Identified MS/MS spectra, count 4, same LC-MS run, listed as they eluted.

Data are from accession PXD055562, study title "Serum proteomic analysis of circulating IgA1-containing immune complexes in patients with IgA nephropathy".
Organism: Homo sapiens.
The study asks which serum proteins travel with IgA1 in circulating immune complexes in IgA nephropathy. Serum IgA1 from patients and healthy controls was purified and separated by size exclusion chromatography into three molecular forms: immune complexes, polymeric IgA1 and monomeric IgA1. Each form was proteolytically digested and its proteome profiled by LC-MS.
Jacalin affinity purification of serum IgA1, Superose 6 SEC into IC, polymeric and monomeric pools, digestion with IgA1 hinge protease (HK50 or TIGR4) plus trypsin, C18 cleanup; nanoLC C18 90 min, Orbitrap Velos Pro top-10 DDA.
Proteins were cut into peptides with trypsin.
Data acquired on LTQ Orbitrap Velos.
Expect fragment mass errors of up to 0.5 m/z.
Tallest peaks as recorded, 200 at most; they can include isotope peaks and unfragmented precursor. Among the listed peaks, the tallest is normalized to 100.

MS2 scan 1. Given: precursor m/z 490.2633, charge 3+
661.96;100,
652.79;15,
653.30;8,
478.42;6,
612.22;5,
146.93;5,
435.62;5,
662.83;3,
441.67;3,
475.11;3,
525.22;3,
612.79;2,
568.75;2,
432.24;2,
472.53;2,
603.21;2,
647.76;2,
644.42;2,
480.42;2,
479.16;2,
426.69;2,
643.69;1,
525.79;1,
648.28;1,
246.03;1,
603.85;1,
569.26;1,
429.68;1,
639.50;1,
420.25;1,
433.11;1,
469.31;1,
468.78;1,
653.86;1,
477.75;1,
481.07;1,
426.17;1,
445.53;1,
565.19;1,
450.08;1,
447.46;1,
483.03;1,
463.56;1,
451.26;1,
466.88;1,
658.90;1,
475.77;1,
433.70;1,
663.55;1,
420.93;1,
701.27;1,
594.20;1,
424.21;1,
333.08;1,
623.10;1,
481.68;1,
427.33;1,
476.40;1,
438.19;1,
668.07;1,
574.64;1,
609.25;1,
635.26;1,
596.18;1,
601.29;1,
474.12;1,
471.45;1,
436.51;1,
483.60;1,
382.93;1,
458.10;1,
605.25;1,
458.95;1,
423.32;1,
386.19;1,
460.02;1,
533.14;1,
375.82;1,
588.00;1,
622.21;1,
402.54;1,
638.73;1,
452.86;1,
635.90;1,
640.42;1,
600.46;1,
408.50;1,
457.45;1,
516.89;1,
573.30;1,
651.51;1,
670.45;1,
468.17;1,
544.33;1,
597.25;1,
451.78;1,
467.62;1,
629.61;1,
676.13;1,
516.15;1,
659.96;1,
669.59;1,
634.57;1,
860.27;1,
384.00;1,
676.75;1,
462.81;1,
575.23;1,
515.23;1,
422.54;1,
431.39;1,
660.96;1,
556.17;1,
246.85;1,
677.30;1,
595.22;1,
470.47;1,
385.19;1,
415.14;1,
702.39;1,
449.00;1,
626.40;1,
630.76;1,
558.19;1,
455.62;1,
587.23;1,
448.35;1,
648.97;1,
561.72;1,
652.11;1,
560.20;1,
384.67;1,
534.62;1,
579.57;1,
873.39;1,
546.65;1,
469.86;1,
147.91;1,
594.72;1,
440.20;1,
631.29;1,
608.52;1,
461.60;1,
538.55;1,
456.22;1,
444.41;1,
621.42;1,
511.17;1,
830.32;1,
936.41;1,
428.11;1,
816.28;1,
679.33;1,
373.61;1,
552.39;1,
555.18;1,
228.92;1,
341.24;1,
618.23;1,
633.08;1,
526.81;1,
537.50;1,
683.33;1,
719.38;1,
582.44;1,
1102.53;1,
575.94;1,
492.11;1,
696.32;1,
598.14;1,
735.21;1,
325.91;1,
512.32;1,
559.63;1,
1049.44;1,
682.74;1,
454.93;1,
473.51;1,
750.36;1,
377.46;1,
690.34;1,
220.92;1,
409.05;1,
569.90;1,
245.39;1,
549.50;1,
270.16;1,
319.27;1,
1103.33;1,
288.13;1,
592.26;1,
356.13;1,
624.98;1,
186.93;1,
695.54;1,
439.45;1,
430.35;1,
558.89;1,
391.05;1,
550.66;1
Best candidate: GLRLETHEEASVK
Probability: 90%
Matched peaks:
| m/z | ion |
|---|---|
| 146.93 | y1 |
| 568.75 | b10²⁺ |
| 612.22 | b11²⁺ |
| 661.96 | b12²⁺ |
| 652.79 | b12-H2O²⁺ |

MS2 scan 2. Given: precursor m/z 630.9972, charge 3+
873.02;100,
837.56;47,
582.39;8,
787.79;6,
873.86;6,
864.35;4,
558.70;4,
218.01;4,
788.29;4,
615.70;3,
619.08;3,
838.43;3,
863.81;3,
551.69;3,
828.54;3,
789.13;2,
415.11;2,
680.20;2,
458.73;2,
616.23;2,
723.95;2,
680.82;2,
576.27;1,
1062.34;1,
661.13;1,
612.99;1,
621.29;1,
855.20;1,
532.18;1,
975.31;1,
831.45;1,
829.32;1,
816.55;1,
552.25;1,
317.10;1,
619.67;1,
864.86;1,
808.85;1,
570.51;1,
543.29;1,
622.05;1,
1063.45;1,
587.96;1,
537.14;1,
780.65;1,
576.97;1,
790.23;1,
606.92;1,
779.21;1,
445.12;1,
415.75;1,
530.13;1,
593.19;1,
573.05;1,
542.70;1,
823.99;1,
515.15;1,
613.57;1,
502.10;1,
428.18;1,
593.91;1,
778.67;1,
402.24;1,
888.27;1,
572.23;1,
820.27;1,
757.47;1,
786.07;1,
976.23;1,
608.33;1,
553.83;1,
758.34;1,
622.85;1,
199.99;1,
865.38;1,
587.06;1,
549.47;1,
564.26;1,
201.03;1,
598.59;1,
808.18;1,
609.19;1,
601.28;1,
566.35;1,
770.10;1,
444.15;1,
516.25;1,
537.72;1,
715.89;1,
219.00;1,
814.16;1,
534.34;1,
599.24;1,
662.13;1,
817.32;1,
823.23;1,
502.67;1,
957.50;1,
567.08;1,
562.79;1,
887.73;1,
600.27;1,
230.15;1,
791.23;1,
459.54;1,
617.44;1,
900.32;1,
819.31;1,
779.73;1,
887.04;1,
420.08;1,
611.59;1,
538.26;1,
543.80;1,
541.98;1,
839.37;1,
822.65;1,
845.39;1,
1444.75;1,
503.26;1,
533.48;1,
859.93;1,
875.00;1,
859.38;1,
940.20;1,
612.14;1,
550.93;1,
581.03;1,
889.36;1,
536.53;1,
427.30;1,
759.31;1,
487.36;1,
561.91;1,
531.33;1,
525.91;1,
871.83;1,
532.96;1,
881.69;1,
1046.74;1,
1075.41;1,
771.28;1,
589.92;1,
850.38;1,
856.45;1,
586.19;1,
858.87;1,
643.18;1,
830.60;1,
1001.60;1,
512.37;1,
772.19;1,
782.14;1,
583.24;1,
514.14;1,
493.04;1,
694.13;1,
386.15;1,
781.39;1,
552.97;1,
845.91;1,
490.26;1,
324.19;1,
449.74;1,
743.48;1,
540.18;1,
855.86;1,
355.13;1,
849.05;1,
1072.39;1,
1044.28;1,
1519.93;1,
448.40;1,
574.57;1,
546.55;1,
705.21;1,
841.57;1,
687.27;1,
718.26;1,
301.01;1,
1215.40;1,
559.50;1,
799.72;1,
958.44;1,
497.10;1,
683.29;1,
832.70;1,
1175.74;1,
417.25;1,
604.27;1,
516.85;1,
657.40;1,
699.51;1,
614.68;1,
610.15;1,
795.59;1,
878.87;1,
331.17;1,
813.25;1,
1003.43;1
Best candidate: KAVYVVIGDGVEEEQGAK
Probability: 90%
Matched peaks:
| m/z | ion |
|---|---|
| 218.01 | y2 |
| 615.70 | b12²⁺ |
| 680.20 | b13²⁺ |
| 837.56 | b16²⁺ |
| 873.02 | b17²⁺ |
| 787.79 | y15-H2O²⁺ |
| 828.54 | b16-H2O²⁺ |
| 863.81 | b17-H2O²⁺ |

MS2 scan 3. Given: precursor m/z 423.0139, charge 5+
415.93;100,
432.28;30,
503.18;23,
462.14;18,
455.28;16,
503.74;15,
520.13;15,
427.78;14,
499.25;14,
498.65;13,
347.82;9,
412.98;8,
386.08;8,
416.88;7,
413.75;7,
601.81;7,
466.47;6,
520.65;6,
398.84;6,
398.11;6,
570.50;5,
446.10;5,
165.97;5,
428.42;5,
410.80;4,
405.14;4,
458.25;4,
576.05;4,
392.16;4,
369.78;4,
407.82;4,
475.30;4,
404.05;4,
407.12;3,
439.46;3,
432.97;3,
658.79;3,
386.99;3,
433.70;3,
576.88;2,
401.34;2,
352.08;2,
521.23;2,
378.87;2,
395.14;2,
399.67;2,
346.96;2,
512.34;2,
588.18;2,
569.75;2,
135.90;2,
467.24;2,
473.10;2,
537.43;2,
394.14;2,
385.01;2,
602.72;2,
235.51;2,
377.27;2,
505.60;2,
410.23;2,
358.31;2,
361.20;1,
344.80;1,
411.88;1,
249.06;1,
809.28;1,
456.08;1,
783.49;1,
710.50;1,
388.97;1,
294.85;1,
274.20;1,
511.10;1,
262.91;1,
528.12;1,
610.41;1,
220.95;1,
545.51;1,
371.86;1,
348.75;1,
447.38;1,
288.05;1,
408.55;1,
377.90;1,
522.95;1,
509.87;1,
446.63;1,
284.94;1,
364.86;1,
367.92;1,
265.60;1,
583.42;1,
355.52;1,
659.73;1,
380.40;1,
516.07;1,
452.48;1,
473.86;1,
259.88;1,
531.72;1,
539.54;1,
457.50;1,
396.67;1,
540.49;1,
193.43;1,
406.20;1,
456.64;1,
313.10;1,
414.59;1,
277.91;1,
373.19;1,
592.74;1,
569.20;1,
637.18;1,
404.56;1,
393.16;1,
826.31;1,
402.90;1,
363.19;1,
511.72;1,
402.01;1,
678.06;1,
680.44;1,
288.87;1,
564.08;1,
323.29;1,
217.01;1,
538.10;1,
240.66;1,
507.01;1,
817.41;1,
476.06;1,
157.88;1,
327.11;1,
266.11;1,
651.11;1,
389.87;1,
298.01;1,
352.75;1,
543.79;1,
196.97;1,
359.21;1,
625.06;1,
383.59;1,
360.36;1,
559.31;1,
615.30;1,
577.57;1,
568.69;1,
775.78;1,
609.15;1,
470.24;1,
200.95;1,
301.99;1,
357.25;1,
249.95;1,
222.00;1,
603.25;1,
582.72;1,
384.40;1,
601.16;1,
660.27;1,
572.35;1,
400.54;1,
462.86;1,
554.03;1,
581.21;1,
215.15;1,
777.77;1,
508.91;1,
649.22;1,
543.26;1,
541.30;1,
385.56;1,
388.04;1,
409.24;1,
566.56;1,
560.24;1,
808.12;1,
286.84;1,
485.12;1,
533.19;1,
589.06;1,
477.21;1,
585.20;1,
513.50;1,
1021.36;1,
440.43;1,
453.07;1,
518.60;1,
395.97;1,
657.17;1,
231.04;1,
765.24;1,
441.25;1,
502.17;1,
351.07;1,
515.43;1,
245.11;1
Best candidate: TFHPLRSEAYNTFSERR
Probability: 99%
Matched peaks:
| m/z | ion |
|---|---|
| 347.82 | y5²⁺ |
| 386.08 | b3 |
| 520.13 | b9²⁺ |
| 601.81 | b10²⁺ |
| 658.79 | b11²⁺ |
| 455.28 | y7²⁺ or a4 |
| 386.99 | b3 iso1 |

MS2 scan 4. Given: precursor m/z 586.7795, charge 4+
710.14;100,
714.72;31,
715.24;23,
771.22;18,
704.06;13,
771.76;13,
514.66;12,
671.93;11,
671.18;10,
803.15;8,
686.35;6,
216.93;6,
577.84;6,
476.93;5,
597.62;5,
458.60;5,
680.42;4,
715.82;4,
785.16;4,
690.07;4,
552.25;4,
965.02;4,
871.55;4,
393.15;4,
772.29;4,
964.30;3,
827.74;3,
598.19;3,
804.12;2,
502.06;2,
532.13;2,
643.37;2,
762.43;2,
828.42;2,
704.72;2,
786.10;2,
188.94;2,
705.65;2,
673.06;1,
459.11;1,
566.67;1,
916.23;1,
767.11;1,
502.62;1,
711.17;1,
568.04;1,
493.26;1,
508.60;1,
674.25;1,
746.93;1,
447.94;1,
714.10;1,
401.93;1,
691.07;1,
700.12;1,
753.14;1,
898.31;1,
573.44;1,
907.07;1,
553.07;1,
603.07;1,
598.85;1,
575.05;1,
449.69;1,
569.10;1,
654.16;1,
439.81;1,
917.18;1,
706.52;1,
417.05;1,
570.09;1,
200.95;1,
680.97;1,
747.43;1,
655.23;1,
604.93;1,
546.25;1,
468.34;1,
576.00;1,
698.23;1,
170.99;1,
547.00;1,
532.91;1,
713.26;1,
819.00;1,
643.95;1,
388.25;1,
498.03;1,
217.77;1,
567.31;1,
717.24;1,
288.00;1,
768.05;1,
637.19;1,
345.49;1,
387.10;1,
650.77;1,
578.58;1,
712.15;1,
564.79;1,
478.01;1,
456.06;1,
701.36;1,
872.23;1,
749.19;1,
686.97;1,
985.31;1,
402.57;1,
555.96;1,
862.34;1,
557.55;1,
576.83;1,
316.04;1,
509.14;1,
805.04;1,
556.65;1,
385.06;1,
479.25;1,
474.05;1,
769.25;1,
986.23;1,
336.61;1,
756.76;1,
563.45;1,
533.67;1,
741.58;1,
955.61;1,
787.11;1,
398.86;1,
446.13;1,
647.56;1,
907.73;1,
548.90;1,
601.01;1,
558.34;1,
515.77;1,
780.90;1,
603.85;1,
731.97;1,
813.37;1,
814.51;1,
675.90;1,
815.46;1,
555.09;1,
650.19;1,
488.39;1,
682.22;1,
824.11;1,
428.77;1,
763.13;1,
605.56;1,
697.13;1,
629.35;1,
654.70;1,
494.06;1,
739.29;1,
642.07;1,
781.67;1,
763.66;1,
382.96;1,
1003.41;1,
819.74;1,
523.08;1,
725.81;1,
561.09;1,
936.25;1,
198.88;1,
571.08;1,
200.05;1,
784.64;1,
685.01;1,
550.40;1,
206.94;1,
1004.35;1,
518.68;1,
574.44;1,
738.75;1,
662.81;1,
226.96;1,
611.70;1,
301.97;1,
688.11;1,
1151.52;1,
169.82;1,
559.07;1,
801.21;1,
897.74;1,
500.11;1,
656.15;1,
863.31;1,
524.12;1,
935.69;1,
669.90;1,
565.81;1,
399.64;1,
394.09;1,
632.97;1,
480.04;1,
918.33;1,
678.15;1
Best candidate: TWKNDSTHQNTNLNVNTSNR
Probability: 90%
Matched peaks:
| m/z | ion |
|---|---|
| 965.02 | y17²⁺ |
| 714.72 | b12²⁺ |
| 771.22 | b13²⁺ |
| 514.66 | b13³⁺ |
| 827.74 | b14²⁺ |
| 715.24 | b6-NH3 |